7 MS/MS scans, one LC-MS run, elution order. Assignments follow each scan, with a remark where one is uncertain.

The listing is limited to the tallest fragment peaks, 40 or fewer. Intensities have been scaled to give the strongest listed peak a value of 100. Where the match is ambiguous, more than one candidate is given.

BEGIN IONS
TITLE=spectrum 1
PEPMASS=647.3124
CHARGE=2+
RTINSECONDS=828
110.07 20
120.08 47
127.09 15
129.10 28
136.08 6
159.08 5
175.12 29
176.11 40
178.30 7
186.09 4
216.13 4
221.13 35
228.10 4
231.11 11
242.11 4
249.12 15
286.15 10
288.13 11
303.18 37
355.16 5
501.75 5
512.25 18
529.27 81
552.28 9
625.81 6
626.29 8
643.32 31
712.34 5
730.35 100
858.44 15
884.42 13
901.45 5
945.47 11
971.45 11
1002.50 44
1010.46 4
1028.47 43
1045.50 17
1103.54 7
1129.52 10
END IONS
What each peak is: no assignments
Best candidate: unidentified
Neutral mass: 1292.610 Da

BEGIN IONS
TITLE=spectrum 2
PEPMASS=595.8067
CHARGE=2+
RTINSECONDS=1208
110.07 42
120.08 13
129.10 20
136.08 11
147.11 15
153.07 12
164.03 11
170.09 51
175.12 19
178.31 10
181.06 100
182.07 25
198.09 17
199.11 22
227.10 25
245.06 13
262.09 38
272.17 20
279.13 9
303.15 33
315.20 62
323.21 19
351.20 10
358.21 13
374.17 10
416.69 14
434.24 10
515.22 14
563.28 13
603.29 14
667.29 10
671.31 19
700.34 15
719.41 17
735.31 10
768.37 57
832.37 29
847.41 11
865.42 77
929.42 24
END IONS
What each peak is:
147.11 → y(1)+
315.20 → y(3)+
719.41 → y(7)+
129.10 → y(1)-H2O+
351.20 → y(7)-H2O++
120.08 → Imm-F
Best candidate: ASSPEFASVPAK - 55%; or none of these - 45%
Neutral mass: 1189.599 Da

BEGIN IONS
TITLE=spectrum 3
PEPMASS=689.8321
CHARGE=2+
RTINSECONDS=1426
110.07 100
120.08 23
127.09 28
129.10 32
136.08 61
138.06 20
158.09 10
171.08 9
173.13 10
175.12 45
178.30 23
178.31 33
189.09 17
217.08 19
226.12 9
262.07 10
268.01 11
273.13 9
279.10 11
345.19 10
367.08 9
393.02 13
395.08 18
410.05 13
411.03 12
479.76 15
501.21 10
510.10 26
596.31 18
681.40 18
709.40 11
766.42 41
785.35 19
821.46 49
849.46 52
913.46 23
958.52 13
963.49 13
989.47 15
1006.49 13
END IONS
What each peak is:
596.31 → b(5)+
709.40 → b(6)+
766.42 → b(7)+
913.46 → b(8)+
849.46 → b(8)-CH4SO+
681.40 → a(6)+
110.07 → Imm-H
120.08 → Imm-F
136.08 → Imm-Y
Best candidate: RPENVIGM(ox)HYF - 55%; or none of these - 45%
Neutral mass: 1377.650 Da

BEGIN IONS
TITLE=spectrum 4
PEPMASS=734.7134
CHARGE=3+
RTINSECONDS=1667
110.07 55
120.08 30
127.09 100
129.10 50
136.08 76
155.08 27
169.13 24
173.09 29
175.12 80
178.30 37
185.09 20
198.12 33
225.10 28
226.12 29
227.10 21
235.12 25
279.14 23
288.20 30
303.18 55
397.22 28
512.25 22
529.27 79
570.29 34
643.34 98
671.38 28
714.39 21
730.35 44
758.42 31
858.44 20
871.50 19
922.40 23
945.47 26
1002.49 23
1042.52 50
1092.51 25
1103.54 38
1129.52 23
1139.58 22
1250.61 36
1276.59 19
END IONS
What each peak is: no assignments
Best candidate: unidentified
Neutral mass: 2201.118 Da

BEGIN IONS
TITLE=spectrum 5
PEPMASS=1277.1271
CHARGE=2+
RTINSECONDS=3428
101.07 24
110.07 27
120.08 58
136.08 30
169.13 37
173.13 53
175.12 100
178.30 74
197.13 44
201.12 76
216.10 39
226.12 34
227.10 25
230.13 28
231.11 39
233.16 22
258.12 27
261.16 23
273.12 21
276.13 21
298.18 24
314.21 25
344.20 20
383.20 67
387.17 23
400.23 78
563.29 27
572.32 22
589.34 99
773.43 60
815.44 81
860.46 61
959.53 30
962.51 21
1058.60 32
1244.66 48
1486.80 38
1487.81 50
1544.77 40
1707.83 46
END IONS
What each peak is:
175.12 → y(1)+
589.34 → y(5)+
815.44 → y(7)+
962.51 → y(8)+
1486.80 → y(13)+
276.13 → b(2)+
572.32 → y(5)-NH3+
258.12 → b(2)-H2O+
387.17 → b(3)-NH3+
101.07 → a(1)+
273.12 → internal GNT
298.18 → internal TPV
344.20 → internal PVF
120.08 → Imm-F
1487.81 → y(13)+ 13C
Best candidate: QFQGNTDSSTPVTNLFPEPVFAR picked at isotope +1 - 90%
Intensity explained: 37%
Neutral mass: 2552.240 Da (M+1 peak)

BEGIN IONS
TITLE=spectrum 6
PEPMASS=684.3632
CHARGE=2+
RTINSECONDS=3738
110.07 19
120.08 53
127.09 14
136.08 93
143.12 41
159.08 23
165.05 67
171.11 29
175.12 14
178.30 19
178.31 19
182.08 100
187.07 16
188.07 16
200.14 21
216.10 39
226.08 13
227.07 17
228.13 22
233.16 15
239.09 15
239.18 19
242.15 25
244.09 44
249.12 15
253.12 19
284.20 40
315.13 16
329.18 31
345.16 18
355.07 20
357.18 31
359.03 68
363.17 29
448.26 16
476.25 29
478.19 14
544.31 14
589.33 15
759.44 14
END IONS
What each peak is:
182.08 → y(1)+
253.12 → y(2)+
171.11 → b(2)+
284.20 → b(3)+
759.44 → b(7)+
478.19 → y(4)-H2O+
143.12 → a(2)+
315.13 → internal QDA
329.18 → internal TNI
345.16 → internal FTN-H2O
357.18 → internal LQD
363.17 → internal FTN
476.25 → internal IFTN
120.08 → Imm-F
136.08 → Imm-Y
Best candidate: GLIFTNILQDAY - 85%; or none of these - 15%
Intensity explained: 49%
Protein: Clotting protein (A0A3G1VUM8)
Species: Scylla paramamosain
Neutral mass: 1366.712 Da
Termini: one end was not made by the enzyme

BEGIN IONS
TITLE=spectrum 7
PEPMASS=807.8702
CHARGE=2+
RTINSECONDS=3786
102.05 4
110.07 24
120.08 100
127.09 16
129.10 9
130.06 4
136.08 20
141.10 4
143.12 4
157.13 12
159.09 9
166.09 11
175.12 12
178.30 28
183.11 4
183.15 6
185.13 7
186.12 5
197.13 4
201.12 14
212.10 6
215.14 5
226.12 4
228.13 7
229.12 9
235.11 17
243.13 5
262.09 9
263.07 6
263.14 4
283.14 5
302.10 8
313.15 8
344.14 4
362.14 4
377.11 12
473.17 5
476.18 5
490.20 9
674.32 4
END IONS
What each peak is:
166.09 → y(1)+
313.15 → y(2)+
185.13 → b(2)+
674.32 → b(6)+
157.13 → a(2)+
302.10 → internal ADD
344.14 → internal DDL
362.14 → internal M(ox)DV
377.11 → internal NM(ox)D
476.18 → internal NM(ox)DV
490.20 → internal LNM(ox)D
120.08 → Imm-F
Best candidate: AILNM(ox)DVADDLDFF - 65%; or none of these - 35%
Neutral mass: 1613.726 Da

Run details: The sample was obtained from Scylla paramamosain. Enzyme: trypsin. MS instrument: Orbitrap Fusion Lumos | fragmentation: HCD.